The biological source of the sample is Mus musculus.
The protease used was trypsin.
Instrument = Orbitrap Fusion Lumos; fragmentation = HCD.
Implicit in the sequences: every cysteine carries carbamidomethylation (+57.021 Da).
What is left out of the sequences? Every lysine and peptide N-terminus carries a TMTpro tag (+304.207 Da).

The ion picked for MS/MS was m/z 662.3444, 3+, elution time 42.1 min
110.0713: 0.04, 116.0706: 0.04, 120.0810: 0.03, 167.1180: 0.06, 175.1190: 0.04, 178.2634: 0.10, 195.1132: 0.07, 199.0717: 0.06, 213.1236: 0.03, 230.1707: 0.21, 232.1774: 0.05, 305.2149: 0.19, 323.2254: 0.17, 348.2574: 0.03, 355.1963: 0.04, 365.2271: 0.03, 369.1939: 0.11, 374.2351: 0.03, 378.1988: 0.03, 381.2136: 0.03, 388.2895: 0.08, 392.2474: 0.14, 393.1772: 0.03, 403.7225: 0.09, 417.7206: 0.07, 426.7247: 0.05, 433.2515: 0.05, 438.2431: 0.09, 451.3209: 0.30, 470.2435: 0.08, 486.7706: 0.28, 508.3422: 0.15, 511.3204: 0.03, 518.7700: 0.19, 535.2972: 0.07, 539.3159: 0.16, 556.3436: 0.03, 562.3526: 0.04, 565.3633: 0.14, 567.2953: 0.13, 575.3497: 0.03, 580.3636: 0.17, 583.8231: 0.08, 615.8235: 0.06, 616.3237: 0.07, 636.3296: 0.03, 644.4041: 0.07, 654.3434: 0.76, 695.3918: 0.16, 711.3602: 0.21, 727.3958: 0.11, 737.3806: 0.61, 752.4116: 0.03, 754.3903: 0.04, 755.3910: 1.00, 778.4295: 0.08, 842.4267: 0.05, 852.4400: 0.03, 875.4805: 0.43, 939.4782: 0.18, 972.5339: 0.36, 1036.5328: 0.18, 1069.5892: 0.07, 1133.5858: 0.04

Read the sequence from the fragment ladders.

With m/z 662.3444 and charge 3+, the precursor has a neutral mass of 1984.011 Da.

The y ladder begins at 19.018 (water plus a proton) and is read from the C-terminus:
y1 451.3209: +432.3031 = K(+304.21)
y2 580.3636: +129.0427 = E
y3 695.3918: +115.0282 = D
y4 842.4267: +147.0349 = M(+15.99)
y5 939.4782: +97.0515 = P
y6 1036.5328: +97.0546 = P
y7 1133.5858: +97.0530 = P
End of the y ladder to MH+: 851.43 = an unassigned stretch

b series read N-terminus first; origin at a proton (1.007):
b1 392.2474: +391.2401 = S with the terminal +304.21
b2 539.3159: +147.0685 = F
b3 654.3434: +115.0275 = D
b4 755.3910: +101.0476 = T
b5 852.4400: +97.0490 = P

The matched sequence, SFDTPPPPM(+15.99)DEK, has a theoretical mass of 1984.011 Da.

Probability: 99%
Identified fragments:
mz,ion
120.08,immonium F
167.12,int PP-CO
195.11,int PP
305.21,whole tag
392.25,b1
438.24,y5-CH4SO^2
451.32,y1
470.24,y5^2
486.77,y6-CH4SO^2
511.32,a2
518.77,y6^2
535.30,y7-CH4SO^2
539.32,b2
562.35,y2-H2O
567.30,y7^2
580.36,y2
583.82,y8-CH4SO^2
615.82,y8^2
616.32,y8^2+i
636.33,b3-H2O
654.34,b3
695.39,y3
727.40,a4
737.38,b4-H2O
755.39,b4
778.43,y4-CH4SO
842.43,y4
852.44,b5
875.48,y5-CH4SO
939.48,y5
972.53,y6-CH4SO
1036.53,y6
1069.59,y7-CH4SO
1133.59,y7